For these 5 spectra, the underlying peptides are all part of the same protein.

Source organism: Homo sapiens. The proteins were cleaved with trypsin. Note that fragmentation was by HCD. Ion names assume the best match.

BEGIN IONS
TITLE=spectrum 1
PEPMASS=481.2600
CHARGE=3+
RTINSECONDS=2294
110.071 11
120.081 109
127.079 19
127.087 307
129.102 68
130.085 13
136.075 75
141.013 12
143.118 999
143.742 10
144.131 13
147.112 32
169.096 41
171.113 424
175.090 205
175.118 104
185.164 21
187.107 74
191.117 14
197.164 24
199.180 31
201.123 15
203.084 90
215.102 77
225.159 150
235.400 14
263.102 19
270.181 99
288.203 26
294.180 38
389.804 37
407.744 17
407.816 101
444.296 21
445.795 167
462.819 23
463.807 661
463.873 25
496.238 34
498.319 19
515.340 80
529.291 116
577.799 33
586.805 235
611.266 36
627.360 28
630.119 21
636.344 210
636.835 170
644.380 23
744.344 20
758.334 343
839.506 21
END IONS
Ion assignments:
a2+	143.118
b2+	171.113
y1+	175.118
int(VD-CO)	187.107
int(VD)	215.102
b3+	270.181
y2+	288.203
y7++	407.744
y4-NH3+	498.319
y4+	515.340
y10++	529.291
b12++	577.799
y11++	586.805
y5-NH3+	627.360
y12++	636.344
y5+	644.380
Rank 1: GLVDGGEAVEARLR
Chance of being right: 0.90

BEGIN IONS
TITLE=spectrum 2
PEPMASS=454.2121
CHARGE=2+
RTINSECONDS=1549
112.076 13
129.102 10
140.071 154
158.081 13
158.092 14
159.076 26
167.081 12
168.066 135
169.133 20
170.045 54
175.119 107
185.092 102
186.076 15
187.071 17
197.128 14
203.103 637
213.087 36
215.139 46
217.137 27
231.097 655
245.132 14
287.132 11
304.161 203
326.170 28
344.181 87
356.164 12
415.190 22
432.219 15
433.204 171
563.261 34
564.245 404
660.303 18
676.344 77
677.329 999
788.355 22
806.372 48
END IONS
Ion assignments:
y1-NH3+	158.092
y1+	175.119
a2+	203.103
b2-H2O+	213.087
int(LM-CO)	217.137
b2+	231.097
int(LM)	245.132
y2-NH3+	287.132
y2+	304.161
b3-H2O+	326.170
b3+	344.181
y3-H2O+	415.190
y3+	433.204
y4+	564.245
y5-NH3+	660.303
y5+	677.329
y6-H2O+	788.355
y6+	806.372
Rank 1: TELMQ[Deamidated]ER
Chance of being right: 0.99

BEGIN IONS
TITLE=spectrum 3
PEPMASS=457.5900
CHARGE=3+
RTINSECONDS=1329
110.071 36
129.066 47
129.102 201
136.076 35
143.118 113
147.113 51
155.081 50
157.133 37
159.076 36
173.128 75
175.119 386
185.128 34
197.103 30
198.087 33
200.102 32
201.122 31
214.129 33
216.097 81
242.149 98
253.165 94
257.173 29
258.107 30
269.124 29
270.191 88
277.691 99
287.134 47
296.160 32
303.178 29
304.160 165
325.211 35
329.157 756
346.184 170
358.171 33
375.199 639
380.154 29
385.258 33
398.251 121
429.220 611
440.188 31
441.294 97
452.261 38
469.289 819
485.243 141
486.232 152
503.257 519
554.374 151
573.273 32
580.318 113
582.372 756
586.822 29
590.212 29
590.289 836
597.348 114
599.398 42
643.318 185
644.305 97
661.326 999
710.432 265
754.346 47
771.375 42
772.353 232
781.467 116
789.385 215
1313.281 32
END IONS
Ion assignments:
int(AL-CO)	157.133
int(AS)	159.076
y1+	175.119
int(AL)	185.128
int(SQ-H2O)	198.087
int(QA)	200.102
int(SQ)	216.097
int(LQ)	242.149
b2-NH3+	253.165
b2+	270.191
y2-NH3+	287.134
y2+	304.160
y3-NH3+	358.171
y3+	375.199
b3+	398.251
a4+	441.294
b4-NH3+	452.261
b4+	469.289
y4-H2O+	485.243
y4-NH3+	486.232
y4+	503.257
a5+	554.374
b5+	582.372
y5+	590.289
y6-H2O+	643.318
y6-NH3+	644.305
y6+	661.326
b6+	710.432
y7-H2O+	771.375
y7-NH3+	772.353
b7+	781.467
y7+	789.385
Rank 1: LRQALQASQAER
Chance of being right: 0.90

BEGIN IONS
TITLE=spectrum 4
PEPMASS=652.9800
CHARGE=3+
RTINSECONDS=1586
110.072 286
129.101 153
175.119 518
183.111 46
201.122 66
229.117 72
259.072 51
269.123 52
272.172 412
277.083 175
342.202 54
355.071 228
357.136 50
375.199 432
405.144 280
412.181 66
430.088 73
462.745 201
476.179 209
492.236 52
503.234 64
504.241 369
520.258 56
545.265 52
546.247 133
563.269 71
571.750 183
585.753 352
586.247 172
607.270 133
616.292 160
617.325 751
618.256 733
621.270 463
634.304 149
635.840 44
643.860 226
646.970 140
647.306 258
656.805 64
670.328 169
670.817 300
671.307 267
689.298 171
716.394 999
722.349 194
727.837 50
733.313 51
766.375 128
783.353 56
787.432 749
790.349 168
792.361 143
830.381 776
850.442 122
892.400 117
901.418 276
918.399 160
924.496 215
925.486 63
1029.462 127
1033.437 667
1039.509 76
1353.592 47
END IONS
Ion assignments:
imm. H	110.072
y1+	175.119
int(VLE)	342.202
y3+	375.199
y8++	462.745
b4+	503.234
y4+	504.241
y9++	520.258
b10++	585.753
y5+	617.325
b5+	618.256
b11++	621.270
prec-H2O+++	646.970
prec-NH3+++	647.306
y12++	670.328
b12++	670.817
b6+	689.298
y6+	716.394
y13++	727.837
b14-NH3++	783.353
y7+	787.432
b7+	790.349
y16-NH3++	892.400
b8+	918.399
y8+	924.496
b9+	1033.437
y9+	1039.509
Rank 1: RSMQDATQDHAVLEAER
Chance of being right: 0.99

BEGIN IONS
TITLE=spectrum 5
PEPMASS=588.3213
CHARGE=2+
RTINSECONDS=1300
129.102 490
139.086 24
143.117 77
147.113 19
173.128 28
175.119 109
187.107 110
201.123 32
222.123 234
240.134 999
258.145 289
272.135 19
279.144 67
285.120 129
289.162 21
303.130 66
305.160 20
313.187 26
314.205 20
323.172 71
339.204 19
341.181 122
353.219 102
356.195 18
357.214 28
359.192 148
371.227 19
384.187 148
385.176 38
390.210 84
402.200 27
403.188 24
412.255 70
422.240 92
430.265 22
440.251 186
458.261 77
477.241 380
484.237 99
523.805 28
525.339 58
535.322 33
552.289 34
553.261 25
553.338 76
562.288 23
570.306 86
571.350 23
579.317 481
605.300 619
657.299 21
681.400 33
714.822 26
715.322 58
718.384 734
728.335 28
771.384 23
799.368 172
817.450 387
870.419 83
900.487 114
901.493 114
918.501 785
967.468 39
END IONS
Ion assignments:
int(TV-CO)	173.128
y1+	175.119
int(TV)	201.123
b2-H2O+	240.134
b2+	258.145
y2-NH3+	272.135
int(STN-H2O)	285.120
y2+	289.162
int(STN)	303.130
int(TVL)	314.205
b3-H2O+	341.181
b3+	359.192
y3+	390.210
a4+	430.265
b4-H2O+	440.251
b4+	458.261
y4+	477.241
y9++	523.805
b5-H2O+	553.338
b5+	571.350
prec-H2O++	579.317
y5+	605.300
y6+	718.384
y7+	817.450
y8-H2O+	900.487
y8-H2O+ iso1	901.493
y8+	918.501
Rank 1: EKTVLQSTNR
Chance of being right: 0.99
Probably mixed in: RDQQEAAPPGSVDHMK, charge 3, m/z 589.28; its peaks: y1+ 147.113, b5+ 657.299, b6+ 728.335, b7+ 799.368, y8+ 870.419, y9+ 967.468

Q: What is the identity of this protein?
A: Cingulin (CGN, Q9P2M7).

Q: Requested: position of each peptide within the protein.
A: RSMQDATQDHAVLEAER (531-547), GLVDGGEAVEARLR (751-764), LRQALQASQAER (918-929), TELMQER (1004-1010), EKTVLQSTNR (1067-1076).

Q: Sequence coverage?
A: 60 out of 1203 residues (5%).